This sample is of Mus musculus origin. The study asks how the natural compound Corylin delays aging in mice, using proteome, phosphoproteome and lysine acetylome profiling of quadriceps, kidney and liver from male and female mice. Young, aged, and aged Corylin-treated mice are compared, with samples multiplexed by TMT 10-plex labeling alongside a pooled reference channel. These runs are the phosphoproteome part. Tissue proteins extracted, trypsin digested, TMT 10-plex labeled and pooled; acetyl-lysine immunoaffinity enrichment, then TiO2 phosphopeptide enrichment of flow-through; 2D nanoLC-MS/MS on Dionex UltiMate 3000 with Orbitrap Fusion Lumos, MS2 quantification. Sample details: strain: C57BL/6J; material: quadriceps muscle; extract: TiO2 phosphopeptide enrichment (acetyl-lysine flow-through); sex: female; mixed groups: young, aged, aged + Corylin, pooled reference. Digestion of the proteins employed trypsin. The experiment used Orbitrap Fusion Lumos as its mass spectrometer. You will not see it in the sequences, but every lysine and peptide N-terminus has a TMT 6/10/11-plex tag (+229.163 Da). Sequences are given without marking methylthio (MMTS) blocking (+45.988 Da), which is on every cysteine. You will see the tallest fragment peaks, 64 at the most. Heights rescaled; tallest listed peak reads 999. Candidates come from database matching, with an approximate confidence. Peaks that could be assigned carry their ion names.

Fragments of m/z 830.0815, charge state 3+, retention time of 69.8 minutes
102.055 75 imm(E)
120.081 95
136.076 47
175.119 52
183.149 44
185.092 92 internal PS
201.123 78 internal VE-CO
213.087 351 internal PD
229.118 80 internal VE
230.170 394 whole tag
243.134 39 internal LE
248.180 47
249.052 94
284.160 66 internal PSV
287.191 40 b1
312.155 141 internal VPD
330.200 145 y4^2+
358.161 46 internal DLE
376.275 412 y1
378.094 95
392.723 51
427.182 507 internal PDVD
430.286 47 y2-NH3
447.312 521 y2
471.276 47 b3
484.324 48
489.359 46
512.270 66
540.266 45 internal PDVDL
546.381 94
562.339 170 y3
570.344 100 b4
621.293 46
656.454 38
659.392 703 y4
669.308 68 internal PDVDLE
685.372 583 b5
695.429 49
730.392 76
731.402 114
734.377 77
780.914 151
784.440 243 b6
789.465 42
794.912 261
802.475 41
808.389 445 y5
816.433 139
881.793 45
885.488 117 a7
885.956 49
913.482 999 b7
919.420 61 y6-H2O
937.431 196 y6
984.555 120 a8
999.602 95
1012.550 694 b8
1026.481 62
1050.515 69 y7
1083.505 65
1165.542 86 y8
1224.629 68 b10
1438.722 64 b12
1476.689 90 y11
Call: GPSVDVEVPDVDLECPDAK (0.99)
Share of listed intensity explained: 79%; Bond coverage: 16 of 18; Source protein: AHNAK nucleoprotein (Ahnak, E9Q616); Order not fixed by the main ion series: P2-S3, P9-D10